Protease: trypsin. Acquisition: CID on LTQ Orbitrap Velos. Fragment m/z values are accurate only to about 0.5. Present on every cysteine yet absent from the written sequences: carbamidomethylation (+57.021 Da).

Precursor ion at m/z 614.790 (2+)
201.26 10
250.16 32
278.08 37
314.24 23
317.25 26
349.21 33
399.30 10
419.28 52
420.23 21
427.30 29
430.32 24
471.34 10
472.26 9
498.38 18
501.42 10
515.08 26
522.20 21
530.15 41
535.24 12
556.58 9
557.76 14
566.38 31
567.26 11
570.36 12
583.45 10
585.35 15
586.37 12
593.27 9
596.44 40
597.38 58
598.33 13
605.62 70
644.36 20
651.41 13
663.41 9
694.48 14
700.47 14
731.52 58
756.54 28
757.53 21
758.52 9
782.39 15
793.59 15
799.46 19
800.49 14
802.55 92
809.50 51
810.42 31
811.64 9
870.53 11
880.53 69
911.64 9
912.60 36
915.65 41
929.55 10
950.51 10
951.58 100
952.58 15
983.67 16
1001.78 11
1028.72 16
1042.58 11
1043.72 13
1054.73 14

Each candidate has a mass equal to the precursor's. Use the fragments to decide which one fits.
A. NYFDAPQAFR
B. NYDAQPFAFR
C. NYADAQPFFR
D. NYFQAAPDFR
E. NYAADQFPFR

Which one? E, NYAADQFPFR. Compare the matched b and y ions: 4 for A, 4 for B, 10 for C, 5 for D and 13 for E.

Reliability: firm
Explained peaks: 951.58 -> y8, 605.62 -> precursor-H2O++, 880.53 -> y7, 419.28 -> y3, 809.50 -> y6, 278.08 -> b2, 349.21 -> b3, 250.16 -> a2, 566.38 -> y4, 420.23 -> b4, 782.39 -> a7, 952.58 -> y8 isotope, 694.48 -> y5, 535.24 -> b5, 567.26 -> y4 isotope, 663.41 -> b6